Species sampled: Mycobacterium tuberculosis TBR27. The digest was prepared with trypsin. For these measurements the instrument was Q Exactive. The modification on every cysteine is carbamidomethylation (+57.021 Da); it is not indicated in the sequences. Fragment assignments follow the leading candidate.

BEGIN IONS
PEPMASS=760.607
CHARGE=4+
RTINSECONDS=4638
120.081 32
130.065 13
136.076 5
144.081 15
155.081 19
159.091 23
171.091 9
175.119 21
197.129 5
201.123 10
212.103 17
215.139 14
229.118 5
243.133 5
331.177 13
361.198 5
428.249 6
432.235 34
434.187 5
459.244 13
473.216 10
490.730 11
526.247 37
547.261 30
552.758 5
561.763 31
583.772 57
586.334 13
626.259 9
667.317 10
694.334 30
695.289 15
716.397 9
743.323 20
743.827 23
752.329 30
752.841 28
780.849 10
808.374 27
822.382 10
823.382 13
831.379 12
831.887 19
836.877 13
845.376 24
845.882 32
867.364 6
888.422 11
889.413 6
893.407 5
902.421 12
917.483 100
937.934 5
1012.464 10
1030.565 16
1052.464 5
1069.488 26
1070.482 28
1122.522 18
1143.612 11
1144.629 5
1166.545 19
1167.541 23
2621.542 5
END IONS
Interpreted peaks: {"y1 +R": 175.119, "y2 +W": 361.198, "y3 +A": 432.235, "y4 +D": 547.261, "y5 +F": 694.334, "y6 +N": 808.374, "y8 +GF": 1012.464, "y9 +G": 1069.488, "y10 +P": 1166.545, "y10^2": 583.772, "b2 +EI": 243.133, "b13^2": 752.329, "b14^2 +W": 845.376, "y9-NH3": 1052.464, "y12-NH3^2": 667.317, "b13-NH3^2": 743.827, "b15-NH3^2": 893.407, "a2": 215.139, "internal PG": 155.081, "internal LD-CO": 201.123, "internal PGG": 212.103, "internal LD": 229.118, "internal PGGFN": 473.216, "immonium F": 120.081, "immonium W": 159.091, "b13^2 isotope": 752.841, "b14^2 isotope": 845.882, "y9 isotope": 1070.482, "y10 isotope": 1167.541}
Best hit: EILDQHGLTHEDDWLAPGGFNFDAWR, 0.90
PTMs: none; Theoretical neutral mass: 3038.3947 Da; Share of listed intensity explained: 54%; Measured neutral mass: 3038.399 Da; Residues the ladder does not order: E1-I2, L3-D13, L15-A16, G19-F20